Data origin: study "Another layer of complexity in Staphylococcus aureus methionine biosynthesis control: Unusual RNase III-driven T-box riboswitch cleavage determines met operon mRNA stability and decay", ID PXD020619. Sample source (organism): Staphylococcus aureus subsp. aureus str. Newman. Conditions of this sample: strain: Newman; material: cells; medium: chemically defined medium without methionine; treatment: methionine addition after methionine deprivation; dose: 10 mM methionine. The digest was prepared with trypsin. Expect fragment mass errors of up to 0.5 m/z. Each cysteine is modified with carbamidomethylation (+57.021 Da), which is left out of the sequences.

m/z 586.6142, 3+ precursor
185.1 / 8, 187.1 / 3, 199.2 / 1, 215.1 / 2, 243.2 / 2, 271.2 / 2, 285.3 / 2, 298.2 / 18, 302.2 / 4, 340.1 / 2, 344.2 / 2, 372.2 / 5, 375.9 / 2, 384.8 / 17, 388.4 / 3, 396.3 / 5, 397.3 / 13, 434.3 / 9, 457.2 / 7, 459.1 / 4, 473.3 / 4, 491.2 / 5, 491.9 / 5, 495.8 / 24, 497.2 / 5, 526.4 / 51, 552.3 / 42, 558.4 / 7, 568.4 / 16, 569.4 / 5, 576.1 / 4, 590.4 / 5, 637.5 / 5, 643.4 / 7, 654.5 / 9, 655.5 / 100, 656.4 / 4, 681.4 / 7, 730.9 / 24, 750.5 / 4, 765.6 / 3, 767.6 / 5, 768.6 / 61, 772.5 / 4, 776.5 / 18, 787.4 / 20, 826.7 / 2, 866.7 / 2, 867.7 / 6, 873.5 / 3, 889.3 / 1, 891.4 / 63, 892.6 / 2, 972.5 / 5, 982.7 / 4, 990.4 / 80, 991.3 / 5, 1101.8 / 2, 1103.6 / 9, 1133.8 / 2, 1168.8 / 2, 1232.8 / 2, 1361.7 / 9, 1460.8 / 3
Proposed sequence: MDDEVWDVLEEVIR[+10.0083] (0.99)
Precursor mass error: -0.5 ppm
Share of listed intensity explained: 83%
Bond coverage: 10 of 13
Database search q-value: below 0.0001
Precursor neutral mass: 1756.821 Da
Ions assigned:
185.1 y1
298.2 y2
344.2 b3-H2O
384.8 y6++
397.3 y3
434.3 y7++
473.3 b4-H2O
491.2 b4
491.9 y8++
495.8 b8++
526.4 y4
552.3 b9++
590.4 b5
655.5 y5
656.4 y5 13C
681.4 b11++
730.9 b12++
750.5 y6-H2O
768.6 y6
776.5 b6
787.4 b13++
867.7 y7
891.4 b7
972.5 b8-H2O
982.7 y8
990.4 b8
991.3 b8 13C
1103.6 b9
1168.8 y9
1361.7 b11
1460.8 b12